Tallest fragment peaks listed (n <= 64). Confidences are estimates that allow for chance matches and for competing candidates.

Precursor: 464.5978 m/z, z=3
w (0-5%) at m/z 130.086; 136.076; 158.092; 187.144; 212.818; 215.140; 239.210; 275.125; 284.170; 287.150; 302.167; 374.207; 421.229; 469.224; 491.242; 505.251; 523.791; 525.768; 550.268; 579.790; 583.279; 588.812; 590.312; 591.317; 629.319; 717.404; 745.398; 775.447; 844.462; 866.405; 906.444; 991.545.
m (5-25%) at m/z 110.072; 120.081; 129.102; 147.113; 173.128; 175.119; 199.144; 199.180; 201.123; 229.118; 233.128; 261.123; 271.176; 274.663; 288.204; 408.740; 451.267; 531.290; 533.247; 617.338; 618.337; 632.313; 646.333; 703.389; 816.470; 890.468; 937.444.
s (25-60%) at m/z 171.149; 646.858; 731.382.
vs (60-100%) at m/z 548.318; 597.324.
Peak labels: 175.12 y1, 288.20 y2, 451.27 y3, 548.32 y4, 274.66 y4++, 775.45 y6, 890.47 y7, 523.79 y8++, 597.32 y9++, 646.86 y10++, 199.14 b2, 617.34 b5, 731.38 b6, 844.46 b7, 158.09 y1-NH3, 271.18 y2-NH3, 531.29 y4-NH3, 588.81 y9-NH3++, 171.15 a2, 703.39 a6, 816.47 a7, 233.13 int PY-CO, 261.12 int PY, 374.21 int IPY, 533.25 int FRDN, 120.08 F immonium, 136.08 Y immonium
Putative peptide: VVFRDNIPYLR
Conf.: 99%
PTMs: none
Theoretical neutral mass: 1390.7721 Da
Bond coverage: 10 of 10
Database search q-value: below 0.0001
Organism: Mus musculus
Precursor neutral mass: 1390.772 Da

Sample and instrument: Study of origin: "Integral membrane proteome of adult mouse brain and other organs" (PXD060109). Origin (species): Mus musculus. Experimental condition: genotype: wild type; material: kidney; extract: integral membrane fraction (carbonate-extracted); time: adult. The digest was prepared with trypsin.